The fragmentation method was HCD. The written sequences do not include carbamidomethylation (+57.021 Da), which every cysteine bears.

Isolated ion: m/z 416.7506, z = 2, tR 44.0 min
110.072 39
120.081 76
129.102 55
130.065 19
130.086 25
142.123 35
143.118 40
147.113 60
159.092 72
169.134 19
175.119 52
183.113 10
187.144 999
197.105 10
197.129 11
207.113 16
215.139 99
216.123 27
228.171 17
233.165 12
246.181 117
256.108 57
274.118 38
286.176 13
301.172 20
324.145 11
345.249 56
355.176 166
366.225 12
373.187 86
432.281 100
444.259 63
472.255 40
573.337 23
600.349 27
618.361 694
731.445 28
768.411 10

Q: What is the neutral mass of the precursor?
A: 831.487 Da = 2 × (m/z − 1.00728).

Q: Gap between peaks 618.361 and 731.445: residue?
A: The gap is 113.084, which matches leucine or isoleucine (L/I), residue mass 113.084.

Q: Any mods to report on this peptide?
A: No, nothing to report.

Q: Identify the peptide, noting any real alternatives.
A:
1. TIWSVVK, 0.99

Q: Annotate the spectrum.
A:
ion	m/z
y1-H2O	129.10
y1-NH3	130.09
y1	147.11
imm(W)	159.09
a2	187.14
b2-H2O	197.13
b2	215.14
y2-H2O	228.17
y2	246.18
internal WS-H2O	256.11
internal WS	274.12
internal SVV	286.18
y5-NH3++	301.17
y3	345.25
internal WSV-H2O	355.18
y6++	366.23
internal WSV	373.19
y4	432.28
internal WSVV	472.26
y5-H2O	600.35
y5	618.36
y6	731.45

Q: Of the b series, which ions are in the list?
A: b2.

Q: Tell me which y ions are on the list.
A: y1, y2, y3, y4, y5 and y6.